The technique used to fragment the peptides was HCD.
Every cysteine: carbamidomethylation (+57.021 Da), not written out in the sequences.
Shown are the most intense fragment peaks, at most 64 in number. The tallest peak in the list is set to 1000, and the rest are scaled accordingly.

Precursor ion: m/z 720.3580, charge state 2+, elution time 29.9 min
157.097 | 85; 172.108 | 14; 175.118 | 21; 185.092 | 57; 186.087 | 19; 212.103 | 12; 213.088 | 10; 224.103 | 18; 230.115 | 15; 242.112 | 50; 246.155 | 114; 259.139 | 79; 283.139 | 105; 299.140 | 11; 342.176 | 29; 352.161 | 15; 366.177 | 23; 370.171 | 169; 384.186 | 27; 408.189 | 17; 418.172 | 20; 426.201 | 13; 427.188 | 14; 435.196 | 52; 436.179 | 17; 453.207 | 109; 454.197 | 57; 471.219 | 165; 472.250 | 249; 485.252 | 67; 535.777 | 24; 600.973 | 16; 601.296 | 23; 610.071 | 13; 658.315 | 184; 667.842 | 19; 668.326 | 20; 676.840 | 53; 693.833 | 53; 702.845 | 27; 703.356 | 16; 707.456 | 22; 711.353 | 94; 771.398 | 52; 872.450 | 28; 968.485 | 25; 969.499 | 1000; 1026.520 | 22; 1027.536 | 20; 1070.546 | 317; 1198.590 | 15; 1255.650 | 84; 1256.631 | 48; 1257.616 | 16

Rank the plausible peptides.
{"SPGQTPTLGQ(deam)PEAR": "very high, 99%"}

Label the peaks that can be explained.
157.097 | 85 a2; 172.108 | 14 ?; 175.118 | 21 y1; 185.092 | 57 b2; 186.087 | 19 int. GQ; 212.103 | 12 int. QT-H2O; 213.088 | 10 ?; 224.103 | 18 b3-H2O; 230.115 | 15 int. QT; 242.112 | 50 b3; 246.155 | 114 y2; 259.139 | 79 ?; 283.139 | 105 int. PGQ; 299.140 | 11 ?; 342.176 | 29 a4; 352.161 | 15 b4-H2O; 366.177 | 23 ?; 370.171 | 169 b4; 384.186 | 27 int. PGQT; 408.189 | 17 ?; 418.172 | 20 ?; 426.201 | 13 ?; 427.188 | 14 ?; 435.196 | 52 ?; 436.179 | 17 ?; 453.207 | 109 b5-H2O; 454.197 | 57 ?; 471.219 | 165 b5; 472.250 | 249 y4; 485.252 | 67 y9 2+; 535.777 | 24 y10 2+; 600.973 | 16 ?; 601.296 | 23 y5; 610.071 | 13 ?; 658.315 | 184 y6; 667.842 | 19 y13-H2O 2+; 668.326 | 20 y13-NH3 2+; 676.840 | 53 y13 2+; 693.833 | 53 ?; 702.845 | 27 ?; 703.356 | 16 ?; 707.456 | 22 ?; 711.353 | 94 parent-H2O 2+; 771.398 | 52 y7; 872.450 | 28 y8; 968.485 | 25 ?; 969.499 | 1000 y9; 1026.520 | 22 ?; 1027.536 | 20 ?; 1070.546 | 317 y10; 1198.590 | 15 ?; 1255.650 | 84 ?; 1256.631 | 48 ?; 1257.616 | 16 ?

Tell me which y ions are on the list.
y1, y2, y4, y5, y6, y7, y8, y9, y10 and y13.

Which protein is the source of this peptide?
Centrosomal protein of 170 kDa (CEP170, Q5SW79), residues 1529 to 1542 (not unique: other genes encoding it, 1).

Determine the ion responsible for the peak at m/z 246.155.
mz=246.155; ion=y2; description=the last 2 residues (AR), charge 1+